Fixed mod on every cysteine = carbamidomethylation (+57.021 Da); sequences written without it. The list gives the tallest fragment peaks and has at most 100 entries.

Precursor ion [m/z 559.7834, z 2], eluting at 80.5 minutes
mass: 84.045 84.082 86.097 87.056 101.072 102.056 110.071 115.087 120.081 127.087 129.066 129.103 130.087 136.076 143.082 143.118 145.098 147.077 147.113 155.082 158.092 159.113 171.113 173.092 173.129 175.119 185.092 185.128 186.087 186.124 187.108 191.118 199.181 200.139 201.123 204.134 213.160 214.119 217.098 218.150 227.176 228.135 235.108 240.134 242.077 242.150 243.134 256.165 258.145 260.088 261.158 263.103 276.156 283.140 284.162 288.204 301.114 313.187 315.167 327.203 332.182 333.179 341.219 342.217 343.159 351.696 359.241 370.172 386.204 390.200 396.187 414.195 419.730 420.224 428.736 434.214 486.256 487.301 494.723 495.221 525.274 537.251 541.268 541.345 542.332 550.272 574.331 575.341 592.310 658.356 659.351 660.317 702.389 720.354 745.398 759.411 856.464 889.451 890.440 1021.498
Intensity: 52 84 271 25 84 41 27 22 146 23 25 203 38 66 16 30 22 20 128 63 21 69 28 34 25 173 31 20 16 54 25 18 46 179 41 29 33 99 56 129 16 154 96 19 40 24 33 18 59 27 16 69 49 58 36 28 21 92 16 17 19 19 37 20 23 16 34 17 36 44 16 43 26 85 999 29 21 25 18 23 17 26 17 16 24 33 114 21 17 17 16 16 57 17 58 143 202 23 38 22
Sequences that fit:
#1 FDPGQSQAIR | very strong, 99%
Intensity explained: 50%
Backbone bonds with an ion: 8 of 9
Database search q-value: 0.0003
Measured neutral mass: 1117.552 Da
Order not fixed by the main ion series: F1-D2
Peaks accounted for: y1 175.119 | y2 288.204 | y3 359.241 | y4 487.301 | y5 574.331 | y6 702.389 | y6++ 351.696 | y7 759.411 | y8 856.464 | y8++ 428.736 | b2 263.103 | y1-NH3 158.092 | y3-NH3 342.217 | y8-H2O++ 419.730 | y8-NH3++ 420.224 | a2 235.108 | internal PG-CO 127.087 | internal PG 155.082 | internal AI 185.128 | internal GQ 186.087 | internal PGQ 283.140 | internal QAI 313.187 | internal PGQS 370.172 | Q-NH3 immonium 84.045 | L/I immonium 86.097 | Q immonium 101.072 | F immonium 120.081

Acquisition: Recorded for this sample: organism: Synechococcus; treatment: cyanophage infection. Protease used: trypsin. MS instrument: Q Exactive | fragmentation: HCD.